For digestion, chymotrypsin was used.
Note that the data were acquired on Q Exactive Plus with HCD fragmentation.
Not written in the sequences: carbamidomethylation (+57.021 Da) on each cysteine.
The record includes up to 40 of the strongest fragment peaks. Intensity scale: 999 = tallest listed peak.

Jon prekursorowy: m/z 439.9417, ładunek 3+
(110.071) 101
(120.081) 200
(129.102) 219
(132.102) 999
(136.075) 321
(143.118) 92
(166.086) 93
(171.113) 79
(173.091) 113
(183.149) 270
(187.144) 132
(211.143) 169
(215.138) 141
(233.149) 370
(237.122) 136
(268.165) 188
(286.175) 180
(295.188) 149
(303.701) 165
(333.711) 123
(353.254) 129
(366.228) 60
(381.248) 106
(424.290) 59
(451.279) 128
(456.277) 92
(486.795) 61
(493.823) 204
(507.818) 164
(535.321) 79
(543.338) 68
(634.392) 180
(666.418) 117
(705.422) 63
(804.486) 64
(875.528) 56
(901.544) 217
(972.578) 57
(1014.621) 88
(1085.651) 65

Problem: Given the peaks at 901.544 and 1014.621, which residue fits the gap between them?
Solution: With a residue mass of 113.084, leucine or isoleucine (L/I) matches the gap of 113.077.

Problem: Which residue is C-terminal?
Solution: Leucine or isoleucine (L/I)

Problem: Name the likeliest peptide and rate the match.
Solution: KKITYPLGLATL [confident, 99%]

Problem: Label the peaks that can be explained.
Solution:
129.102  b2^2
132.102  y1
136.075  imm Y
143.118  int(LG-28)
171.113  int(LG)
173.091  int(AT)
183.149  int(PL-28)
211.143  int(PL)
215.138  y2-18
233.149  y2
268.165  int(PLG)
286.175  y3-18
353.254  b3-17
366.228  b6^2
381.248  int(PLGL)
451.279  b8^2
456.277  y5-18
507.818  b9^2
543.338  b10^2
634.392  b5
666.418  y7-18
901.544  b8
1014.621  b9
1085.651  b10

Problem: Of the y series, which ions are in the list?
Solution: y1 and y2.

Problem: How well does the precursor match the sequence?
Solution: m/z (calc) = 439.9429; error = -2.7 ppm.